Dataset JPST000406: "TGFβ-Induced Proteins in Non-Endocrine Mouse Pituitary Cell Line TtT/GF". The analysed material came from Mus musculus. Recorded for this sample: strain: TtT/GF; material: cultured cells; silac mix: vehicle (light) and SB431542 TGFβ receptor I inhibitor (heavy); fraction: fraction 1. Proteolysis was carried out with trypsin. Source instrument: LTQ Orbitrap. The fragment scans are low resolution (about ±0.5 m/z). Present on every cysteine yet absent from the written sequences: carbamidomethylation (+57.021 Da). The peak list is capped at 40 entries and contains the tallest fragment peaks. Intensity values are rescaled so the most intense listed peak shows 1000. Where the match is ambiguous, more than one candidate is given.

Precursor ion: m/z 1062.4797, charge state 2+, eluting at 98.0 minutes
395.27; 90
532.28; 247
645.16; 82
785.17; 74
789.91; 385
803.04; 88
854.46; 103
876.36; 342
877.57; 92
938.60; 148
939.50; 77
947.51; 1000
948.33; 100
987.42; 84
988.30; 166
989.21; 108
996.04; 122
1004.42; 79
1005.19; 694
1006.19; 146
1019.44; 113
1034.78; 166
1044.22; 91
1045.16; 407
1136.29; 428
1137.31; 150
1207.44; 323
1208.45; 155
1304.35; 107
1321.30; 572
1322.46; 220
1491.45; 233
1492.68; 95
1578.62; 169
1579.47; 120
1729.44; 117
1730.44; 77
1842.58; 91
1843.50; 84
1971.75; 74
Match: DDWESGLNAMECALHLEK[Label:13C(6)]
Match confidence: 0.99
PTMs: a heavy SILAC label on K18
Error: +2.5 ppm
Explained intensity: 82%
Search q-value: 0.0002
Protein match: Ferritin heavy chain (Fth1, P09528)
Position in protein: 92-109
Taxon: Mus musculus
Measured neutral mass: 2122.945 Da
Matched peaks: 395.27: y3, 532.28: y4, 645.16: y5, 785.17: b7-H2O, 789.91: y14++, 803.04: b7, 854.46: y15++, 876.36: y7, 947.51: y16++, 987.42: y8-H2O, 988.30: b9 or y8-NH3, 996.04: y17-H2O++, 1005.19: y8, 1006.19: y8 iso1, 1136.29: y9, 1137.31: y9 iso1, 1207.44: y10, 1208.45: y10 iso1, 1304.35: y11-NH3, 1321.30: y11, 1322.46: y11 iso1, 1491.45: y13, 1578.62: y14, 1579.47: y14 iso1, 1729.44: b15, 1730.44: b15 iso1, 1842.58: b16, 1843.50: b16 iso1, 1971.75: b17